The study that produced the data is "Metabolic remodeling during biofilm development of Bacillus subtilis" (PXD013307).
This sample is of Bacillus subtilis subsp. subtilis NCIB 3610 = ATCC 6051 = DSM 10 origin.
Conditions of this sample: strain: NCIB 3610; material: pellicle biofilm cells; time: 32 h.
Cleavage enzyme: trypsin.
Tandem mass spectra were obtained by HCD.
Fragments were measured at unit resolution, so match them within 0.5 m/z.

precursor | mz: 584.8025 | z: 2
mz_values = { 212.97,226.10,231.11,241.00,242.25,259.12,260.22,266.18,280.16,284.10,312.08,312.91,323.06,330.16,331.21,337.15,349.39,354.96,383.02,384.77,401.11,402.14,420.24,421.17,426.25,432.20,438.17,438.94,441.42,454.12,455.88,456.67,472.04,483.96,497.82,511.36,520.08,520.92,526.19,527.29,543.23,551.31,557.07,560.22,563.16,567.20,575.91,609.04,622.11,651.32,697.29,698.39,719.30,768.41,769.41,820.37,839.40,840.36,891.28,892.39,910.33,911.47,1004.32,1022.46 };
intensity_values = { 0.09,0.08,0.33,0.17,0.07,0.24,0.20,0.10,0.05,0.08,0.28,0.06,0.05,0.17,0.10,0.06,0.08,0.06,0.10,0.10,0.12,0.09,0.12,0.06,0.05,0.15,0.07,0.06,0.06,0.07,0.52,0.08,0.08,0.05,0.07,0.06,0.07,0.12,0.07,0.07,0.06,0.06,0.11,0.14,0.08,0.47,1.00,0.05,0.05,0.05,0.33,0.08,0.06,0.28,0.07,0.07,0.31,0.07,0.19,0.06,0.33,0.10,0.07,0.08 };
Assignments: p-H2O 2+ = 575.91, y9 2+ = 455.88, y9 = 910.33, y6 = 697.29, a2 = 231.11, y8 = 839.40, y7 = 768.41, b3-H2O = 312.08, b2 = 259.12, b9-H2O = 891.28, b2-H2O = 241.00, b3 = 330.16, y4 = 432.20, y5 = 560.22, b4 = 401.11, y8 2+ = 420.24, y9 isotope = 911.47, y7 2+ = 384.77, b4-H2O = 383.02, y6 2+ = 349.39, y6 isotope = 698.39, b10 = 1022.46, b5 = 472.04, b8-H2O = 820.37, y7 isotope = 769.41, b5-H2O = 454.12, b10-H2O = 1004.32, y8 isotope = 840.36, y5-NH3 = 543.23, b7-H2O = 719.30, b6 = 609.04
Peptide call: EEAAAHQTALK
P(correct): 0.99
Chemical formula: C49H81N15O18 | Mass error: +1.7 ppm | Explained intensity: 67% | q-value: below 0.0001 | From protein: Polyketide synthase PksN (pksN, O31782) | Protein positions: 4688-4698 | Species: Bacillus subtilis | Precursor neutral mass: 1167.590 Da